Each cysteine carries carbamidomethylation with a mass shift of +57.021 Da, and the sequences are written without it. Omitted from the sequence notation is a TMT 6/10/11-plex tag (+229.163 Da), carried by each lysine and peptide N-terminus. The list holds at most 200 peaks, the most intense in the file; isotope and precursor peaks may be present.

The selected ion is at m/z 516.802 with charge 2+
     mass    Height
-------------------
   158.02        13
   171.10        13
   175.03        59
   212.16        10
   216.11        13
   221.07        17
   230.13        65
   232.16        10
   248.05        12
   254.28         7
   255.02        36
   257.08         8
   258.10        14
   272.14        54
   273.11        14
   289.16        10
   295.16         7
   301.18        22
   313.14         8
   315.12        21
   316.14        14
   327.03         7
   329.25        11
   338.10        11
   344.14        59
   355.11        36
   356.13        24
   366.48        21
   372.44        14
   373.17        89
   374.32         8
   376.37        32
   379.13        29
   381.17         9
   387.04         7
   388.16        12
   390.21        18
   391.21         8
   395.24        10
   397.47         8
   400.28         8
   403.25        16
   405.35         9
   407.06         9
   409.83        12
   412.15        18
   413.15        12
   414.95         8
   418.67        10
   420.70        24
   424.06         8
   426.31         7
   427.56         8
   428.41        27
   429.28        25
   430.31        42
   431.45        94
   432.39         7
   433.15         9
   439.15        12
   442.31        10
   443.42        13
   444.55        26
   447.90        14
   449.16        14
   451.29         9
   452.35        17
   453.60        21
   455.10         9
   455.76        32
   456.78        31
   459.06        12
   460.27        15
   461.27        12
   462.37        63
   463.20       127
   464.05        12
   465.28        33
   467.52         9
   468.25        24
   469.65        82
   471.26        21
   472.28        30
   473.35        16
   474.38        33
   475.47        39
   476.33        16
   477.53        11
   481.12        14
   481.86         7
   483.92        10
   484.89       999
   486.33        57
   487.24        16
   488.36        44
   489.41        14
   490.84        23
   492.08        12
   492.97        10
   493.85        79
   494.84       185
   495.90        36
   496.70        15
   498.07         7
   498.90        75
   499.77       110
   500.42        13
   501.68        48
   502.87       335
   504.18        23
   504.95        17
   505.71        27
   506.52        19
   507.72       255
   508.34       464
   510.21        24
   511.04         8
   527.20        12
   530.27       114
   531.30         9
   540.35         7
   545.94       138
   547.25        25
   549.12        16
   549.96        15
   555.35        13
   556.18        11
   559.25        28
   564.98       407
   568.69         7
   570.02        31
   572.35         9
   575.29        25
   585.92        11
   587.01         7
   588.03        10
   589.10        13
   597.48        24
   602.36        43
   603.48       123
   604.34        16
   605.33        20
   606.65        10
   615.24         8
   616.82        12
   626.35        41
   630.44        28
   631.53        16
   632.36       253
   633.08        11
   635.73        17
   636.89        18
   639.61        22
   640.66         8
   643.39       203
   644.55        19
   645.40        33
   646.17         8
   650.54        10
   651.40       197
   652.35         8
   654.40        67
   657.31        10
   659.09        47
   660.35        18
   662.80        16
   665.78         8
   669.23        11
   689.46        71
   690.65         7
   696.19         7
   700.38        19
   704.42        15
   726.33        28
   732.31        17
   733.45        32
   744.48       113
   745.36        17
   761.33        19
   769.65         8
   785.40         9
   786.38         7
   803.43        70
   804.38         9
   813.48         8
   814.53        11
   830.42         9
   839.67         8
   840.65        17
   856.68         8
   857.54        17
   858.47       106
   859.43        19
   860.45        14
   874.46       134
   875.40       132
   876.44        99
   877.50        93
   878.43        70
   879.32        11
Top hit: NSVLTNR
Assignment confidence: 0.99
PTMs: only the fixed ones | Molecular formula: C40[13C]4H78N13[15N]O14 | Share of listed intensity explained: 16% | Bond coverage: 6 of 6 | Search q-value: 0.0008 | Organism: Mus musculus | Measured neutral mass: 1031.589 Da | Residues the ladder does not order: none
Fragment annotation:
175.03 y1
272.14 y2-NH3
344.14 b1
373.17 y3-NH3
374.32 y3-NH3 M+1
507.72 precursor-H2O 2+
530.27 b3
531.30 b3 M+1
602.36 y5
626.35 b4-NH3
643.39 b4
644.55 b4 M+1
689.46 y6
690.65 y6 M+1
726.33 b5-H2O
744.48 b5
745.36 b5 M+1
858.47 b6
859.43 b6 M+1

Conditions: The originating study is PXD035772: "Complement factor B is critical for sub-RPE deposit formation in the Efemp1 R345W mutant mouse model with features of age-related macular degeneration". Source species: Mus musculus. Cleavage enzyme: trypsin. Measured on Orbitrap Fusion Lumos (CID). Fragment tolerance: 0.5 m/z.